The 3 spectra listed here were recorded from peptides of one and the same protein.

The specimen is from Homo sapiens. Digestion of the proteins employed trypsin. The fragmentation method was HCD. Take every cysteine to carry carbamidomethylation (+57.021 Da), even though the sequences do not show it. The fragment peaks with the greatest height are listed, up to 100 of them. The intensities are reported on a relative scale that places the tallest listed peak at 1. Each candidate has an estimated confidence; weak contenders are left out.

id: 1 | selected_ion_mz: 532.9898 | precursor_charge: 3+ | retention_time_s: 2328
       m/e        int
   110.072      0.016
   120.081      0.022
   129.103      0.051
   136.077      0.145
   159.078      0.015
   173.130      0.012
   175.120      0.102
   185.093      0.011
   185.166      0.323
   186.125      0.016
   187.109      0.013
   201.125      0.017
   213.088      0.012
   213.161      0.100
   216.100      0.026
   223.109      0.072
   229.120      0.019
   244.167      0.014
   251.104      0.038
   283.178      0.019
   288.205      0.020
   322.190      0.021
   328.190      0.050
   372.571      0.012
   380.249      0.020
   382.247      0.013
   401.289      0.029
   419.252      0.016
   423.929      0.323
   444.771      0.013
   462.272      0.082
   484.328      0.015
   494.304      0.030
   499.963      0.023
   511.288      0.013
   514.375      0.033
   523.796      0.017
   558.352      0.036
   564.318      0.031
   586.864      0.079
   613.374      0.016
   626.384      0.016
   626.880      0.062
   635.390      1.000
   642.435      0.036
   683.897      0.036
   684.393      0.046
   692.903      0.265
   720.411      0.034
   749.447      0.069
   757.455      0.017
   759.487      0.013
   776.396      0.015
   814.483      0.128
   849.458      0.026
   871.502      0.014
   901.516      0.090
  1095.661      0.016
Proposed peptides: {"VIDPGKVETLTIRR": "high"}
What each peak is: 175.120: y1, 185.093: internal-DP-CO, 185.166: a2, 186.125: internal-GK, 201.125: internal-ID-CO, 213.088: internal-DP, 213.161: b2, 229.120: internal-ID, 283.178: internal-PGK, 328.190: b3, 380.249: y6^2, 382.247: internal-PGKV, 423.929: y11^3, 444.771: y7^2, 462.272: y12^3, 484.328: internal-LTIR, 494.304: y8^2, 499.963: y13^3, 511.288: internal-PGKVE, 558.352: y9^2, 586.864: y10^2, 626.384: y11-H2O^2, 626.880: y11-NH3^2, 635.390: y11^2, 683.897: y12-H2O^2, 684.393: y12-NH3^2, 692.903: y12^2, 749.447: y13^2, 759.487: y6, 871.502: y7-NH3

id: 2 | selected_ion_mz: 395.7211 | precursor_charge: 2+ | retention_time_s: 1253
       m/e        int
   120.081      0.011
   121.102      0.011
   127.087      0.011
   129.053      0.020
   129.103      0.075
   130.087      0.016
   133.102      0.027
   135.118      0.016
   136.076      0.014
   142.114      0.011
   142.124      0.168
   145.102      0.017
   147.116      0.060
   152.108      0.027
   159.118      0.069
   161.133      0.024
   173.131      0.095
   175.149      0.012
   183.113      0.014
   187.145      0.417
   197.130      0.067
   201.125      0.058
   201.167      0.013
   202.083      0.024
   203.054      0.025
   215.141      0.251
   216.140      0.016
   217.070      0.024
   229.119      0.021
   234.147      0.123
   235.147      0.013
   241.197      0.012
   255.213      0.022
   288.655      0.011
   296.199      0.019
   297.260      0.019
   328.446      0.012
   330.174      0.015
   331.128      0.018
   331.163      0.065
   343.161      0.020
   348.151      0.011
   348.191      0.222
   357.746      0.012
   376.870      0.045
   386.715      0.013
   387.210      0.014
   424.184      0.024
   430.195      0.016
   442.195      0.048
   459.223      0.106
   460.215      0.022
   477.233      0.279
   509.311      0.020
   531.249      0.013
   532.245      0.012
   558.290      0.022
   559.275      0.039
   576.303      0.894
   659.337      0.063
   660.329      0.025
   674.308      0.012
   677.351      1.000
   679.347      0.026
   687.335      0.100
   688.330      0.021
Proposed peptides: {"ITVENSK": "high"}
What each peak is: 129.103: y1-H2O, 130.087: y1-NH3, 147.116: y1, 173.131: internal-TV-CO, 183.113: internal-TV-H2O, 187.145: a2, 197.130: b2-H2O, 201.125: internal-TV, 202.083: internal-NS, 215.141: b2, 229.119: internal-VE, 234.147: y2, 288.655: y5^2, 296.199: b3-H2O, 331.128: internal-ENS, 331.163: y3-NH3, 343.161: internal-VEN, 348.191: y3, 386.715: parent-H2O^2, 387.210: parent-NH3^2, 430.195: internal-VENS, 459.223: y4-H2O, 477.233: y4, 558.290: y5-H2O, 559.275: y5-NH3, 576.303: y5, 659.337: y6-H2O, 660.329: y6-NH3, 677.351: y6

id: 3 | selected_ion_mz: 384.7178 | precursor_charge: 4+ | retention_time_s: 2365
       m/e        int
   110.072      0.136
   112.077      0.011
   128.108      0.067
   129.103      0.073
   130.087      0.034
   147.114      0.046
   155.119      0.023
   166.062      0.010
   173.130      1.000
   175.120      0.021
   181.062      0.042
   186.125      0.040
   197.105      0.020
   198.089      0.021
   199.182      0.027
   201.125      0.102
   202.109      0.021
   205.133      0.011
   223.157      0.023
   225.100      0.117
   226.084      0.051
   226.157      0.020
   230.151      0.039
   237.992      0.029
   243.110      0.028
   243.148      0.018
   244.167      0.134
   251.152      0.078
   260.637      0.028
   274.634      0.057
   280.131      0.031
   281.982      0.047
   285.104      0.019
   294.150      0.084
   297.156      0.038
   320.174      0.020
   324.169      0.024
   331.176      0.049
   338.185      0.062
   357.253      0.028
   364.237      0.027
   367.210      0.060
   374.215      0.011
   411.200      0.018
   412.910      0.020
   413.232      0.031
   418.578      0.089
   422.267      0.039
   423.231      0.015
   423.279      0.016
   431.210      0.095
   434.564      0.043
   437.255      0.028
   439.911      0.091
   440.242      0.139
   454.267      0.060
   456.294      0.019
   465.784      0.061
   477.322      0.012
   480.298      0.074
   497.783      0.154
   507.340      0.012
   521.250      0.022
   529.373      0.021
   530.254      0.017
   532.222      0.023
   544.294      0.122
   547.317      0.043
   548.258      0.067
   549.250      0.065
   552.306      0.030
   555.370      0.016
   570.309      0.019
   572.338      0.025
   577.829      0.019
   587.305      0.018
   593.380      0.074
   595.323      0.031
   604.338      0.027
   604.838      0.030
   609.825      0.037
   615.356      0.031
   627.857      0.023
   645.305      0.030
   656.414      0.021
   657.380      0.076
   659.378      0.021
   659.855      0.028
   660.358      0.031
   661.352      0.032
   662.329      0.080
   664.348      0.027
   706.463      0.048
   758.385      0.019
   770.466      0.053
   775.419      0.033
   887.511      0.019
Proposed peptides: {"SIQNVSHLILHM[Oxidation]K": "high"}
What each peak is: 110.072: H immonium, 129.103: y1-H2O, 130.087: y1-NH3, 147.114: y1, 173.130: a2, 197.105: internal-SH-CO, 201.125: b2, 223.157: internal-HL-CO, 225.100: internal-SH, 230.151: y2-CH4SO, 243.110: internal-QN, 251.152: internal-HL, 285.104: internal-HM[Oxidation], 294.150: y2, 320.174: internal-SHL-H2O, 324.169: internal-VSH, 338.185: internal-SHL, 364.237: internal-HLI, 367.210: y3-CH4SO, 422.267: y7-CH4SO^2, 431.210: y3, 437.255: internal-VSHL, 440.242: b8^2, 454.267: y7^2, 465.784: y8-CH4SO^2, 477.322: internal-HLIL, 480.298: y4-CH4SO, 497.783: y8^2, 544.294: y4, 547.317: y9^2, 572.338: y10-CH4SO^2, 593.380: y5-CH4SO, 604.338: y10^2, 604.838: y10^2+i, 657.380: y5, 659.855: y11-NH3^2, 660.358: y11-NH3^2+i, 706.463: y6-CH4SO, 770.466: y6

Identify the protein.
Toll-like receptor 2 (TLR2, O60603).

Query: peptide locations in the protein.
SIQNVSHLILHMK (196-208), VIDPGKVETLTIRR (303-316), ITVENSK (341-347).

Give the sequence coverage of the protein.
The peptides cover 34 of the 784 residues, i.e. 4%.